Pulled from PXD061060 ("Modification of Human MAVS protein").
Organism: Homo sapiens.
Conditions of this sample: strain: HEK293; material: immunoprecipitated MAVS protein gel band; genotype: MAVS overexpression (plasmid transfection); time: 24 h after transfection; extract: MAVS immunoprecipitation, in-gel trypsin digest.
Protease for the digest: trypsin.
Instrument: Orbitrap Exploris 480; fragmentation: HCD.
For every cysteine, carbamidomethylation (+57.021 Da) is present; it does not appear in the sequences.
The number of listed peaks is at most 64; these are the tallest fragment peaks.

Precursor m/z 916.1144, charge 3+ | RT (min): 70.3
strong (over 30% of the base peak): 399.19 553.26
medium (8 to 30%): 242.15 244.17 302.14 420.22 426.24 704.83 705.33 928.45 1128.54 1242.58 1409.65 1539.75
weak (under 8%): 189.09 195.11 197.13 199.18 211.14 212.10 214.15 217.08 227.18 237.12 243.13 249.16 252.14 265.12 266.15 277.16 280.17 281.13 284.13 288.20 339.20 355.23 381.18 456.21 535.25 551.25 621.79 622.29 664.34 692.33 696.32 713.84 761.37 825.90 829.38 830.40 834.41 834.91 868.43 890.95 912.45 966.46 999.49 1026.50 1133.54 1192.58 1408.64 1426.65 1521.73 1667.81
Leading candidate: SEGTFGIHVAENPSIQLLEGNPGPPAD
Confidence: 99%
Mods: none
Theoretical neutral mass: 2745.3246 Da
Share of listed intensity explained: 85%
Protein match: Mitochondrial antiviral-signaling protein (MAVS, Q7Z434)
Position in protein: 462-488
Taxon: Homo sapiens
Neutral mass: 2745.321 Da
Termini: one end was not made by the enzyme
Order taken from the database: S1-E2, G3-I7, P13-S14, L18-N21, P25-D27
Peak labels: 302.14 is y3, 399.19 is y4, 456.21 is y5, 553.26 is y6, 966.46 is y10, 217.08 is b2, 692.33 is b7, 829.38 is b8, 928.45 is b9, 999.49 is b10, 1128.54 is b11, 1242.58 is b12, 621.79 is b12(2+), 1426.65 is b14, 713.84 is b14(2+), 1539.75 is b15, 1667.81 is b16, 834.41 is b16(2+), 890.95 is b17(2+), 284.13 is y3-18, 381.18 is y4-18, 535.25 is y6-18, 1408.64 is b14-18, 704.83 is b14-18(2+), 705.33 is b14-17(2+), 1521.73 is b15-18, 761.37 is b15-18(2+), 825.90 is b16-17(2+), 189.09 is a2, 664.34 is a7, 195.11 is internal PP, 199.18 is internal LL-28, 212.10 is internal NP, 214.15 is internal IQ-28, 227.18 is internal LL, 242.15 is internal IQ, 243.13 is internal LE, 252.14 is internal PGP, 266.15 is internal PPA, 355.23 is internal IQL, 420.22 is internal PGPPA, 426.24 is internal PSIQ, 622.29 is b12(2+) iso1, 834.91 is b16(2+) iso1, 1409.65 is b14-18 iso1